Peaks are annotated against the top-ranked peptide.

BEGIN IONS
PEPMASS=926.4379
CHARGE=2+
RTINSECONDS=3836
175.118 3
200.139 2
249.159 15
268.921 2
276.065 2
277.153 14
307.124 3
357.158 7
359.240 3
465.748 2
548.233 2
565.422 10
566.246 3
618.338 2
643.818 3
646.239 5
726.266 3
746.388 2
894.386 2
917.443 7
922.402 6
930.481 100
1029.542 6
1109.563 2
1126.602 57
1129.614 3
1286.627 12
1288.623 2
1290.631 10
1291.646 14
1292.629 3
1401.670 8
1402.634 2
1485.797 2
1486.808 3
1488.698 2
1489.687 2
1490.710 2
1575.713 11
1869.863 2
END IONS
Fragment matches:
| m/z | ion |
|---|---|
| 930.481 | y8 |
| 1126.602 | y10 |
| 249.159 | a2 |
| 277.153 | b2 |
| 1286.627 | y11 |
| 1575.713 | y14 |
| 1401.670 | y12 |
| 357.158 | internal-C[Carbamidomethyl]PV |
| 917.443 | prec-H2O++ |
| 922.402 | b8 |
| 1029.542 | y9 |
| 643.818 | y11++ |
| 175.118 | y1 |
| 726.266 | b6 |
| 566.246 | b5 |
| 359.240 | y3 |
| 618.338 | y5 |
| 1109.563 | y10-NH3 |
| 746.388 | y6 |
| 465.748 | y8++ |
| 1488.698 | y13 |
| 548.233 | b5-H2O |
| 276.065 | internal-DC[Carbamidomethyl] |
Proposed peptide: YLSSDC[Carbamidomethyl]PVPSQC[Carbamidomethyl]VLAR
Est. probability: 0.99
Mass error: -2.3 ppm; Explained intensity: 79%; Bonds covered: 11 of 15; Species: Homo sapiens

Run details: Organism(s): Homo sapiens. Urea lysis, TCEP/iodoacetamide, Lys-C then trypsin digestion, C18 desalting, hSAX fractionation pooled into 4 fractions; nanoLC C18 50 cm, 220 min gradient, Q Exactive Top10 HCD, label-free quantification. Experimental condition: strain: NB4; material: cells; medium: RPMI-1640; method: label-free nanoLC-MS/MS, Q Exactive, Top10 HCD. Digestion was done with trypsin. Fragment ions were generated by HCD.